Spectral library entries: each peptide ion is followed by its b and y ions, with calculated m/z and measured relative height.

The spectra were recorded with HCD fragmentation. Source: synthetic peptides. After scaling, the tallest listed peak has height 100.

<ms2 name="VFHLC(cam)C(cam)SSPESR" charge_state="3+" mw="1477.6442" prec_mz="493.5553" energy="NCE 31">
<mzs>175.119 244.627 247.144 249.147 262.151 288.143 329.163 384.203 391.194 409.178 411.674 452.694 488.246 497.287 575.278 609.258 616.761 652.774 657.318 662.310 690.295 817.348 822.341 904.380 982.372 991.412 1095.456</mzs>
<intensities>22 31 3 1 30 7 6 8 12 4 1 1 100 5 18 1 2 1 11 7 4 3 1 3 1 2 1</intensities>
<ion>"y1" "y4^2" "b2" "b4^2" "y2" "y5^2" "b5^2" "b3" "y3" "b6^2" "y7^2" "b7^2" "y4" "b4" "y5" "b10^2" "y10^2" "b11^2" "b5" "y6" "y11^2" "b6" "y7" "b7" "y8" "b8" "y9"</ion>
</ms2>

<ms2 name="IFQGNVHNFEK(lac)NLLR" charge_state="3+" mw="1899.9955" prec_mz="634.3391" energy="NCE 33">
<mzs>175.119 261.160 288.203 389.218 401.287 515.330 621.833 671.367 715.446 728.389 756.900 820.929 844.489 894.463 991.557 1105.600 1242.659 1341.727 1455.770 1500.723 1512.792</mzs>
<intensities>26 23 11 3 8 19 50 9 29 6 59 15 27 37 49 100 65 6 3 1 6</intensities>
<ion>"y1" "b2" "y2" "b3" "y3" "y4" "y9^2" "y10^2" "y5" "y11^2" "y12^2" "y13^2" "y6" "y14^2" "y7" "y8" "y9" "y10" "y11" "b12" "y12"</ion>
</ms2>

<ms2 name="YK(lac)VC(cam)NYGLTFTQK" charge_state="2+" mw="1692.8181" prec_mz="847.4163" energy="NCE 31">
<mzs>147.113 275.171 364.187 369.213 376.219 463.255 479.210 479.256 523.287 536.277 624.335 737.419 794.441 957.413 957.504 1071.547</mzs>
<intensities>9 6 100 2 20 25 1 1 16 1 24 6 29 3 12 16</intensities>
<ion>"y1" "y2" "b2" "y6^2" "y3" "b3" "b7^2" "y8^2" "y4" "y9^2" "y5" "y6" "y7" "b7" "y8" "y9"</ion>
</ms2>

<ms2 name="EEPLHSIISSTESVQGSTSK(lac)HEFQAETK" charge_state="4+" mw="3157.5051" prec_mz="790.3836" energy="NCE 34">
<mzs>147.113 248.160 259.092 377.203 403.706 448.240 460.248 469.229 495.238 503.764 576.299 595.296 606.288 638.812 662.325 689.327 689.336 693.320 723.367 732.852 761.363 806.404 825.392 852.410 874.926 897.435 918.442 919.488 982.963 989.469 1006.520 1033.487 1077.003 1093.552 1120.519 1189.585 1276.617 1323.643 1377.664 1410.675 1464.697 1521.718 1649.777</mzs>
<intensities>27 68 21 11 3 22 4 3 4 4 15 3 12 15 3 15 15 27 33 17 100 27 46 29 25 7 53 40 15 57 20 7 5 5 8 14 21 8 12 6 7 27 5</intensities>
<ion>"y1" "y2" "b2" "y3" "b7^2" "y4" "b8^2" "b4" "y8^2" "b9^2" "y5" "y9^2" "b5" "y10^2" "b12^2" "y18^3" "y11^2" "b6" "y6" "y12^2" "y13^2" "b7" "y14^2" "y7" "y15^2" "y24^3" "y16^2" "b8" "y17^2" "y8" "b9" "y18^2" "y19^2" "b10" "y20^2" "y9" "y10" "b12" "y11" "b13" "y12" "y13" "y14"</ion>
</ms2>

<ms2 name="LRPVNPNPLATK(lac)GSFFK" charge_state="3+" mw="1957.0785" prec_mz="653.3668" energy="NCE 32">
<mzs>147.113 221.128 270.192 290.682 294.181 339.208 396.230 441.250 443.737 444.756 466.314 479.256 528.282 535.798 536.817 580.357 584.324 585.303 641.346 677.409 689.872 715.909 785.419 791.452 796.428 886.467 923.005 957.504 1001.589 1070.588 1072.626 1167.641 1173.674 1281.684</mzs>
<intensities>27 1 15 9 12 9 31 8 2 8 10 4 10 2 1 100 23 38 3 2 4 1 16 63 2 35 1 51 4 13 2 54 4 1</intensities>
<ion>"y1" "y3^2" "b2" "b5^2" "y2" "b6^2" "b7^2" "y3" "y7^2" "b8^2" "b4" "y8^2" "y4" "y9^2" "b10^2" "b5" "y10^2" "y5" "y11^2" "b6" "y12^2" "b13^2" "y6" "b7" "y14^2" "y7" "y16^2" "y8" "b9" "y9" "b10" "y10" "b11" "y11"</ion>
</ms2>

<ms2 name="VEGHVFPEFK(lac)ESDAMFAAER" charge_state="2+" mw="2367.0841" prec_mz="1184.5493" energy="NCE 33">
<mzs>175.119 286.140 304.162 375.199 423.199 446.236 522.267 669.336 724.345 795.382 910.409 997.441 997.454 1126.483 1326.599 1473.668 1602.710 1699.763 1846.832 1945.900</mzs>
<intensities>21 5 4 5 100 7 58 28 6 47 6 16 16 12 12 15 7 84 41 8</intensities>
<ion>"y1" "b3" "y2" "y3" "b4" "y4" "b5" "b6" "y6" "y7" "y8" "y9" "b17^2" "y10" "y11" "y12" "y13" "y14" "y15" "y16"</ion>
</ms2>